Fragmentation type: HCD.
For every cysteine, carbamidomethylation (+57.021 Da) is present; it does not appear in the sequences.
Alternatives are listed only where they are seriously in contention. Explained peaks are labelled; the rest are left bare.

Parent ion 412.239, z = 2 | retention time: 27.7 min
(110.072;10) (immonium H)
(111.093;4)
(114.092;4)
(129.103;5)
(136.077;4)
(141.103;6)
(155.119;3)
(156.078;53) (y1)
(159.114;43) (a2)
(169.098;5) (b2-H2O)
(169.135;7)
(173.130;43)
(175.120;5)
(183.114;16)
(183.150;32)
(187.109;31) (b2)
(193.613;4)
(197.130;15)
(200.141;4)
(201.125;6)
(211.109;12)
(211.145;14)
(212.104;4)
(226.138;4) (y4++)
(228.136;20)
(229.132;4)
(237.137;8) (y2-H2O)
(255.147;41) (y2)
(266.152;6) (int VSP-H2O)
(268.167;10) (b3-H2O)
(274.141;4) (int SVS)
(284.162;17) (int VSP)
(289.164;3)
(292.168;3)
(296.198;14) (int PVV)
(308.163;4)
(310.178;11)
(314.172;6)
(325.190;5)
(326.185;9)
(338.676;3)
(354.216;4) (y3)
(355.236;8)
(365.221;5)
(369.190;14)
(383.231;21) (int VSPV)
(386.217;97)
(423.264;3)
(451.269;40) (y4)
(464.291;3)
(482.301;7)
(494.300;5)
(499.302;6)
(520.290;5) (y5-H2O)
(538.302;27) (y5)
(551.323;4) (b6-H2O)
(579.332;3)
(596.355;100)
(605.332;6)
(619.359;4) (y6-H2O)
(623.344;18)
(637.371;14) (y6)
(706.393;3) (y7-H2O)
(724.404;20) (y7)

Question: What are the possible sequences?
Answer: {"VSVSPVVH": "99%"}